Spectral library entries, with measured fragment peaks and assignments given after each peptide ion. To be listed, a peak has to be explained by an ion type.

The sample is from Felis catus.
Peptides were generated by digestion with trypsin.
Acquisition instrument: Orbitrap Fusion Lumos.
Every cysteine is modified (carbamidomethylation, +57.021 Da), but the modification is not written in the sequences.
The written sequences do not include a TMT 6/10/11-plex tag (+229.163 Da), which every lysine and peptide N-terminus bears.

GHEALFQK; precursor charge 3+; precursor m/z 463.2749
```
m/z = 312.67, h = 1.000, ann = b4++
m/z = 277.15, h = 0.949, ann = b3++
m/z = 376.28, h = 0.858, ann = y1
m/z = 504.33, h = 0.640, ann = y2
m/z = 230.17, h = 0.638, ann = whole tag
m/z = 424.25, h = 0.600, ann = b2
m/z = 624.33, h = 0.530, ann = b4
m/z = 651.40, h = 0.485, ann = y3
m/z = 120.08, h = 0.443, ann = Imm-F
m/z = 553.29, h = 0.387, ann = b3
m/z = 487.31, h = 0.262, ann = y2-NH3
m/z = 212.63, h = 0.233, ann = b2++
m/z = 110.07, h = 0.203, ann = Imm-H
m/z = 102.05, h = 0.196, ann = Imm-E
m/z = 737.41, h = 0.171, ann = b5
m/z = 396.25, h = 0.137, ann = a2
m/z = 596.33, h = 0.104, ann = a4
m/z = 764.48, h = 0.096, ann = y4
m/z = 525.30, h = 0.087, ann = a3
m/z = 486.32, h = 0.077, ann = y2-H2O
m/z = 287.19, h = 0.069, ann = b1
m/z = 709.42, h = 0.068, ann = a5
m/z = 369.21, h = 0.067, ann = b5++
m/z = 244.16, h = 0.050, ann = y2-NH3++
m/z = 634.37, h = 0.044, ann = y3-NH3
m/z = 101.07, h = 0.028, ann = Imm-Q
m/z = 267.11, h = 0.026, ann = int(HE)
m/z = 201.09, h = 0.025, ann = int(EA)
```
Est. probability: 0.99

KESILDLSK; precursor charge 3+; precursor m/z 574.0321
```
m/z = 576.39, h = 1.000, ann = y3
m/z = 402.25, h = 0.790, ann = b3++
m/z = 230.17, h = 0.776, ann = whole tag
m/z = 376.28, h = 0.733, ann = y1
m/z = 691.42, h = 0.655, ann = y4
m/z = 804.50, h = 0.554, ann = y5
m/z = 463.31, h = 0.553, ann = y2
m/z = 515.34, h = 0.538, ann = b5++
m/z = 458.80, h = 0.516, ann = b4++
m/z = 358.74, h = 0.420, ann = b2++
m/z = 672.91, h = 0.362, ann = b8++
m/z = 629.39, h = 0.229, ann = b7++
m/z = 1144.69, h = 0.215, ann = b6
m/z = 1004.61, h = 0.200, ann = y7
m/z = 917.59, h = 0.197, ann = y6
```
Est. probability: 0.99

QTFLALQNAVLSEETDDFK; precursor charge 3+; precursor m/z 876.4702
```
m/z = 790.47, h = 1.000, ann = b5
m/z = 376.28, h = 0.533, ann = y1
m/z = 719.43, h = 0.472, ann = b4
m/z = 903.55, h = 0.346, ann = b6
m/z = 230.17, h = 0.338, ann = whole tag
m/z = 523.34, h = 0.255, ann = y2
m/z = 1199.56, h = 0.239, ann = y8
m/z = 606.34, h = 0.190, ann = b3
m/z = 753.40, h = 0.177, ann = y4
m/z = 1312.64, h = 0.169, ann = y9
m/z = 854.44, h = 0.162, ann = y5
m/z = 638.37, h = 0.152, ann = y3
m/z = 1031.61, h = 0.139, ann = b7
m/z = 983.49, h = 0.117, ann = y6
m/z = 1181.55, h = 0.094, ann = y8-H2O
m/z = 1216.69, h = 0.083, ann = b9
m/z = 120.08, h = 0.074, ann = Imm-F
m/z = 356.19, h = 0.071, ann = int(LQN)
m/z = 1315.75, h = 0.070, ann = b10
m/z = 965.47, h = 0.065, ann = y6-H2O
m/z = 1112.54, h = 0.056, ann = y7
```
Est. probability: 0.99

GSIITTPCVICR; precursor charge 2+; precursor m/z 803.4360
```
m/z = 230.17, h = 1.000, ann = whole tag
m/z = 487.31, h = 0.830, ann = b3
m/z = 1119.56, h = 0.764, ann = y9
m/z = 1006.48, h = 0.759, ann = y8
m/z = 374.22, h = 0.647, ann = b2
m/z = 600.39, h = 0.645, ann = b4
m/z = 1059.57, h = 0.576, ann = b8
m/z = 701.44, h = 0.549, ann = b5
m/z = 794.43, h = 0.429, ann = parent-H2O++
m/z = 175.12, h = 0.382, ann = y1
m/z = 459.31, h = 0.367, ann = a3
m/z = 431.21, h = 0.354, ann = y3-NH3
m/z = 1319.67, h = 0.314, ann = y11
m/z = 287.19, h = 0.283, ann = b1
m/z = 1232.65, h = 0.273, ann = y10
m/z = 335.15, h = 0.244, ann = y2
m/z = 318.12, h = 0.241, ann = y2-NH3
```
Est. probability: 0.99

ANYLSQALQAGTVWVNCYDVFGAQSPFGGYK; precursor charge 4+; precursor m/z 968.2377
```
m/z = 897.50, h = 1.000, ann = y6
m/z = 977.52, h = 0.750, ann = b7
m/z = 376.28, h = 0.552, ann = y1
m/z = 984.54, h = 0.535, ann = y7
m/z = 653.38, h = 0.511, ann = y4
m/z = 1090.61, h = 0.466, ann = b8
m/z = 230.17, h = 0.416, ann = whole tag
m/z = 906.49, h = 0.404, ann = b6
m/z = 691.40, h = 0.389, ann = b4
m/z = 1240.65, h = 0.345, ann = y10
m/z = 120.08, h = 0.327, ann = Imm-F
m/z = 1387.72, h = 0.300, ann = y11
m/z = 578.31, h = 0.284, ann = b3
m/z = 778.43, h = 0.255, ann = b5
m/z = 800.45, h = 0.251, ann = y5
m/z = 1218.66, h = 0.230, ann = b9
m/z = 449.26, h = 0.207, ann = y6++
m/z = 596.36, h = 0.200, ann = y3
m/z = 553.17, h = 0.164, ann = int(NCYD)
m/z = 539.34, h = 0.151, ann = y2
m/z = 159.09, h = 0.149, ann = Imm-W
m/z = 1183.63, h = 0.131, ann = y9
m/z = 101.07, h = 0.125, ann = Imm-Q
m/z = 1112.59, h = 0.120, ann = y8
m/z = 878.49, h = 0.087, ann = a6
m/z = 136.08, h = 0.078, ann = Imm-Y
```
Est. probability: 0.99

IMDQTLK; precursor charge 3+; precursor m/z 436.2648
```
m/z = 376.28, h = 1.000, ann = y1
m/z = 343.25, h = 0.695, ann = b1
m/z = 230.17, h = 0.540, ann = whole tag
m/z = 589.32, h = 0.392, ann = b3
m/z = 489.36, h = 0.358, ann = y2
m/z = 315.26, h = 0.171, ann = a1
m/z = 474.30, h = 0.163, ann = b2
m/z = 717.38, h = 0.133, ann = b4
m/z = 590.41, h = 0.076, ann = y3
m/z = 800.42, h = 0.057, ann = b5-H2O
m/z = 101.07, h = 0.036, ann = Imm-Q
m/z = 104.05, h = 0.031, ann = Imm-M
```
Est. probability: 0.98